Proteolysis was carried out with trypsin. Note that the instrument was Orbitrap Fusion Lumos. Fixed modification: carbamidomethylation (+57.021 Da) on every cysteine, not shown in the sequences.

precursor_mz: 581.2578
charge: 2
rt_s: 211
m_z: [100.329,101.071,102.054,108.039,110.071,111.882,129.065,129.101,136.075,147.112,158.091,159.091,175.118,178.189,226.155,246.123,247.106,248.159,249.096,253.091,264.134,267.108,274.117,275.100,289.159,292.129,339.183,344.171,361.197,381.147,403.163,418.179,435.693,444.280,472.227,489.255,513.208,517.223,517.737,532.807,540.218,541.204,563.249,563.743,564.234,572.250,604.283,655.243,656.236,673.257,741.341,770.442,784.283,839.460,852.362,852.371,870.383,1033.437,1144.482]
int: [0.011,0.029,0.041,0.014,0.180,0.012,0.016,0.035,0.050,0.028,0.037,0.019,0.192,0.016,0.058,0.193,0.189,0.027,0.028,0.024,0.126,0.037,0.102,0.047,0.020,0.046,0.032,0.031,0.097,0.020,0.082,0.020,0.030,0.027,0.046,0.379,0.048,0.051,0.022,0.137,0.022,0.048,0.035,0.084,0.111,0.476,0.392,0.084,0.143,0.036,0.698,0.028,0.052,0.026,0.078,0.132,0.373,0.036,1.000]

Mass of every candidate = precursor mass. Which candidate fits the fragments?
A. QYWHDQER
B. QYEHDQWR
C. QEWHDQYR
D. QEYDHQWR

B = QYEHDQWR. Matches (b and y ions) = 6 for A, 11 for B, 3 for C and 7 for D.

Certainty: confident, 99%
What each peak is: a1 (101.071) | imm E (102.054) | imm H (110.071) | imm Y (136.075) | y1-NH3 (158.091) | imm W (159.091) | y1 (175.118) | internal EH-H2O (249.096) | internal HD (253.091) | a2 (264.134) | internal EH (267.108) | b2-H2O (274.117) | b2-NH3 (275.100) | b2 (292.129) | y2-NH3 (344.171) | y2 (361.197) | b3-H2O (403.163) | y6^2 (435.693) | y3-NH3 (472.227) | y3 (489.255) | y7^2 (517.223) | b4-H2O (540.218) | b4-NH3 (541.204) | p-H2O^2 (572.250) | y4 (604.283) | b5-H2O (655.243) | b5-NH3 (656.236) | b5 (673.257) | y5 (741.341) | b6-NH3 (784.283) | y6-H2O (852.371) | y6 (870.383) | y7 (1033.437)